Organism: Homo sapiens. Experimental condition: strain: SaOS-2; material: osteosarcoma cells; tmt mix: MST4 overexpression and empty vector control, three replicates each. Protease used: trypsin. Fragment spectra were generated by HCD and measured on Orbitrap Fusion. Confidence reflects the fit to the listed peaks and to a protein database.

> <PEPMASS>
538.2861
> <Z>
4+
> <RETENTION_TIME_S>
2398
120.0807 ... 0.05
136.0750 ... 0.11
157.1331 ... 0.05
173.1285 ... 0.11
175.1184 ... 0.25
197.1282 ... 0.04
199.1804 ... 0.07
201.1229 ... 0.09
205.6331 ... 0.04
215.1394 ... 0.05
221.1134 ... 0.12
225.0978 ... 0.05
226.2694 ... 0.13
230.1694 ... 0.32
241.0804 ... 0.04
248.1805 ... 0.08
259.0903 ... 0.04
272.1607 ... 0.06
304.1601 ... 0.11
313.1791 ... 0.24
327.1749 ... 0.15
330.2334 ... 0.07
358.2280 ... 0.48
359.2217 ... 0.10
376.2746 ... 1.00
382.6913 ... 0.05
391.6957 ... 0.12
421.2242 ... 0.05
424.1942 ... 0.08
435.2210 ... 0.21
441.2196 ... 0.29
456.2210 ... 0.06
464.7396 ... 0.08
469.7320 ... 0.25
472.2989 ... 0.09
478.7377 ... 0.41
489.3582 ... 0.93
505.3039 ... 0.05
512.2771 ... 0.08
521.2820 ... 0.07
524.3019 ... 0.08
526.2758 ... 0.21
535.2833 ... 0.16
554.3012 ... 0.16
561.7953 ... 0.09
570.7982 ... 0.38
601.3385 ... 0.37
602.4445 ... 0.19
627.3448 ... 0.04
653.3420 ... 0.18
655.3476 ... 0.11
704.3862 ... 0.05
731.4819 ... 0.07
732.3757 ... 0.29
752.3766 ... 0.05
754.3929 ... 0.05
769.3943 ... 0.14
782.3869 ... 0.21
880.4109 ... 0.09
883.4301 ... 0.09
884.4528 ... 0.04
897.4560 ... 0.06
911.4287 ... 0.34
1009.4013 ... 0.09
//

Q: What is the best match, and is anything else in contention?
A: [TMT6plex]-ELEMHSLALQNTLHER (99%)

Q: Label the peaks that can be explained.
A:
* 175.12 = y1
* 221.11 = y3++
* 230.17 = cleaved tag
* 272.16 = int. SLA
* 304.16 = y2
* 424.19 = y3-NH3
* 435.22 = b5++
* 441.22 = y3
* 469.73 = b6-H2O++
* 472.30 = b2
* 478.74 = b6++
* 526.28 = b7-H2O++
* 535.28 = b7++
* 554.30 = y4
* 561.80 = b8-H2O++
* 570.80 = b8++
* 601.34 = b3
* 627.34 = b9++
* 655.35 = y5
* 704.39 = a4
* 732.38 = b4
* 752.38 = y6-NH3
* 769.39 = y6
* 880.41 = y7-NH3
* 897.46 = y7